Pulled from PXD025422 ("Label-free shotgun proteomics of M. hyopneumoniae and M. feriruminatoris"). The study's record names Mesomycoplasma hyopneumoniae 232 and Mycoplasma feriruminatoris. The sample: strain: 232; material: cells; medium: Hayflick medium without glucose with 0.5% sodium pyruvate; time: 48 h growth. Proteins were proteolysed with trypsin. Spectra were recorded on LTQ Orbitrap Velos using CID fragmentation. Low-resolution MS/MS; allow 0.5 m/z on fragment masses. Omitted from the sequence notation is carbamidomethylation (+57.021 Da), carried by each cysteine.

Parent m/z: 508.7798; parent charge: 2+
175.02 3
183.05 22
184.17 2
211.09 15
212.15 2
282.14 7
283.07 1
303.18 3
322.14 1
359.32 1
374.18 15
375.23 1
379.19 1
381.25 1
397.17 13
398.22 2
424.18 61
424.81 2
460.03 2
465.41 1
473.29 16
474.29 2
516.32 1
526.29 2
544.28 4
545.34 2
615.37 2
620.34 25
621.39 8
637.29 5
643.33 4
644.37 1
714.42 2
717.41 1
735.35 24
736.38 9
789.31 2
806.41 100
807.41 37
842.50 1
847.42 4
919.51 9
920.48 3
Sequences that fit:
1. PIADFVAQR 99%
Mods: none
Monoisotopic mass: 1015.5451 Da
Precursor error: -0.0 ppm
Share of listed intensity explained: 78%
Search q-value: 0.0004
Taxon: Mesomycoplasma hyopneumoniae
Observed mass: 1015.545 Da
Order not fixed by the main ion series: none
Peak annotations: 175.02 is y1 | 303.18 is y2 | 374.18 is y3 | 473.29 is y4 | 620.34 is y5 | 735.35 is y6 | 806.41 is y7 | 919.51 is y8 | 211.09 is b2 | 282.14 is b3 | 397.17 is b4 | 544.28 is b5 | 643.33 is b6 | 714.42 is b7 | 789.31 is y7-NH3 | 379.19 is b4-H2O | 526.29 is b5-H2O | 183.05 is a2 | 375.23 is y3 isotope | 398.22 is b4 isotope | 474.29 is y4 isotope | 621.39 is y5 isotope | 644.37 is b6 isotope | 736.38 is y6 isotope | 807.41 is y7 isotope | 920.48 is y8 isotope